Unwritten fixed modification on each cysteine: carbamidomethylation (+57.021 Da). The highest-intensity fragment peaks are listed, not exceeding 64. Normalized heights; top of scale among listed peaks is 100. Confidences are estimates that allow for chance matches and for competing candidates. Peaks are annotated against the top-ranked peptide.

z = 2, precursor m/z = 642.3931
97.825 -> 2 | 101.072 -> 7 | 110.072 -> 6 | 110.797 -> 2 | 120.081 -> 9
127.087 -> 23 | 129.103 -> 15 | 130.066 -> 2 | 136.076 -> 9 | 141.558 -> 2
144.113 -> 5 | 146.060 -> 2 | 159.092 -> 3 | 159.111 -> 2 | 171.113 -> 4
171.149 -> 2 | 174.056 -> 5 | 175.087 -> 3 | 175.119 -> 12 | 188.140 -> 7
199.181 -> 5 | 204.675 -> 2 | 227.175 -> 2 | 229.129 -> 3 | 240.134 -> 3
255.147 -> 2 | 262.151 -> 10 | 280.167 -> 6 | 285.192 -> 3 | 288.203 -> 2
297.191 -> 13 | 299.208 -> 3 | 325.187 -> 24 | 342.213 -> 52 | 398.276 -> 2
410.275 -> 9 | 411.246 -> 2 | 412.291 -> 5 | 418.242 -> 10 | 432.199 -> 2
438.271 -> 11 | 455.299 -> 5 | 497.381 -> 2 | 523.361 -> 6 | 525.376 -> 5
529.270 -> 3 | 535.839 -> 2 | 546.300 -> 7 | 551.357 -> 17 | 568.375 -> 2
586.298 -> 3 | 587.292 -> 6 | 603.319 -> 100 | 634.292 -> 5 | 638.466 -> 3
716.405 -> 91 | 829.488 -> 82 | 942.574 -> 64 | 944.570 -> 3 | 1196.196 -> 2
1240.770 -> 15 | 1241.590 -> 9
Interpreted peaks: 101.072 (immonium Q), 171.113 (b2), 175.119 (y1), 199.181 (int. LL-CO), 227.175 (int. LL), 229.129 (int. GK[Carbamyl]), 262.151 (y2), 285.192 (int. K[Carbamyl]L), 325.187 (b3-NH3), 342.213 (b3), 398.276 (int. K[Carbamyl]LL), 418.242 (y4), 438.271 (b4-NH3), 455.299 (b4), 529.270 (y5-NH3), 546.300 (y5), 551.357 (b5-NH3), 586.298 (y6-NH3), 603.319 (y6), 716.405 (y7), 829.488 (y8), 942.574 (y9)
Suggested sequence: LGK[Carbamyl]LLLGQGVSR (0.85)
PTMs: carbamylation on K3
Molecular formula: C56H102N18O16
Share of listed intensity explained: 71%
Cleavages seen: 9 of 11
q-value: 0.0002
Protein: Chaperone protein ClpB (clpB, Q9HVN5)
Organism: Pseudomonas aeruginosa
Residues the ladder does not order: L1-G2, G9-V10

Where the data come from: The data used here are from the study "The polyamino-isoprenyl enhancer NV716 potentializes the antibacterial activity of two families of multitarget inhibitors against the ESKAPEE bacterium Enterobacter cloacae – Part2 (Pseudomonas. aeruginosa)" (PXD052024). Sample origin: Pseudomonas aeruginosa BWHPSA046. The sample: strain: PAO1; material: total cell lysate; extract: streptavidin enrichment of desthiobiotin-clicked proteins. Protease: trypsin. Instrument | Q Exactive Plus. The software merged each recognised isotope cluster into one peak at charge 1.